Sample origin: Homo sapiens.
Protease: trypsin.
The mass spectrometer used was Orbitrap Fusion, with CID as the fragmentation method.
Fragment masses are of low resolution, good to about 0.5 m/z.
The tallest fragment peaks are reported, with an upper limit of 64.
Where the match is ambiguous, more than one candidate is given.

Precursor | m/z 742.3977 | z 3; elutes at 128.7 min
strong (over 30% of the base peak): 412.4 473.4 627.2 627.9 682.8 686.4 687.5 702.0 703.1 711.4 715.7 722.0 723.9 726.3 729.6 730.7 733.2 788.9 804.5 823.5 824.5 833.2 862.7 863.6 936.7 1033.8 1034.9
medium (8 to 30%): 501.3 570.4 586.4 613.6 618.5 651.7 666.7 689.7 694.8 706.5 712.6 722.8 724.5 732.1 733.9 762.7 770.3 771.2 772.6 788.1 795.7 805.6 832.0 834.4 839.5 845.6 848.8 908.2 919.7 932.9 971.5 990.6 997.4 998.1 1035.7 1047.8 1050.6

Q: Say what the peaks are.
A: 501.3: y5, 686.4: y7 +GQ, 823.5: y8 +H, 936.7: y9 +L, 1050.6: y10 +N, 618.5: y12 2+ +GQ, 711.4: y13 2+ +W, 473.4: b3 +[TMT6plex]-GGE, 586.4: b4 +L, 804.5: b6 +FA, 990.6: b7 +W, 702.0: b11 2+, 919.7: b15 2+, 687.5: y7 M+1, 805.6: b6 M+1, 824.5: y8 M+1

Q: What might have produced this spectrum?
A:
1. [TMT6plex]-GGELFAWGQNLHGQLGVGR [99%]

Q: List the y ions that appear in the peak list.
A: y5, y7, y8, y9, y10, y12 and y13.

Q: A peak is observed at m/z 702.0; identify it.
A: The peak at m/z 702.0 is assigned to b11 2+, which represents the first 11 residues (GGELFAWGQNL), charge 2+.

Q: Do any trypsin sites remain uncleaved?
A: None present.